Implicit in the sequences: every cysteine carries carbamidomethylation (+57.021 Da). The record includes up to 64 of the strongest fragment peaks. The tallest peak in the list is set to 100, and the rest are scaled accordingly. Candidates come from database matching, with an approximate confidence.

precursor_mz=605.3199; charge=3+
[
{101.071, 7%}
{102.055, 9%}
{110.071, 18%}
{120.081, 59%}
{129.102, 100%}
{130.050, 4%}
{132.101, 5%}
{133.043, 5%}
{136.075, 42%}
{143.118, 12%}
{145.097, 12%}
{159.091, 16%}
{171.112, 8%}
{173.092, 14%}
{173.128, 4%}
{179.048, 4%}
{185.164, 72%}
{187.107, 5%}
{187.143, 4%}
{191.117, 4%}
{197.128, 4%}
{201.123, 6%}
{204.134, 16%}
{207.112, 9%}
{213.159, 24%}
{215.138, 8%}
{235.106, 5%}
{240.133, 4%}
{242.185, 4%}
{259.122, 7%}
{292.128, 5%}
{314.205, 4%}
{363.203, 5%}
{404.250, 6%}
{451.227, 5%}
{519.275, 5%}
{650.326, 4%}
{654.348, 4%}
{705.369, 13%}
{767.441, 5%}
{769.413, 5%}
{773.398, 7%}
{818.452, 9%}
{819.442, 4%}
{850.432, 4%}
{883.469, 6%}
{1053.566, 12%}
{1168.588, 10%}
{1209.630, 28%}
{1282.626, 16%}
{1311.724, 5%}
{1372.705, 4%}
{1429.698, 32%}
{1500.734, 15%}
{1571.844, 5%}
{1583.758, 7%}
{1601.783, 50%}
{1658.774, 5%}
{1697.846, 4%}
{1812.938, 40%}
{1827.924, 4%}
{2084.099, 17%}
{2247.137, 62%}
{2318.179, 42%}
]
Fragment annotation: 110.07 = H immonium; 120.08 = F immonium; 185.16 = a2; 187.11 = y2-NH3; 204.13 = y2; 213.16 = b2; 314.21 = b3; 404.25 = y4; 519.28 = y5; 769.41 = y7; 883.47 = y8; 1053.57 = y10; 1168.59 = y11; 1282.63 = y12; 1429.70 = y13; 1500.73 = y14; 1583.76 = y15-H2O; 1601.78 = y15; 1697.85 = y16-NH3
Interpretation: VITAFNDGLNHLDSLKG [99%]
Molecular formula: C80H128N22O26
Precursor error: +0.5 ppm
Bonds covered: 11 of 16
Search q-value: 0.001
Observed mass: 1812.938 Da

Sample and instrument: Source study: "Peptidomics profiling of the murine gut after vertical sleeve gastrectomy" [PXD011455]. The analysed material came from Mus musculus. Experimental condition: extract: 80% acetonitrile supernatant, HLB solid phase extraction, reduced and alkylated peptides. The experiment did not involve protease digestion of the sample. The data come from Q Exactive.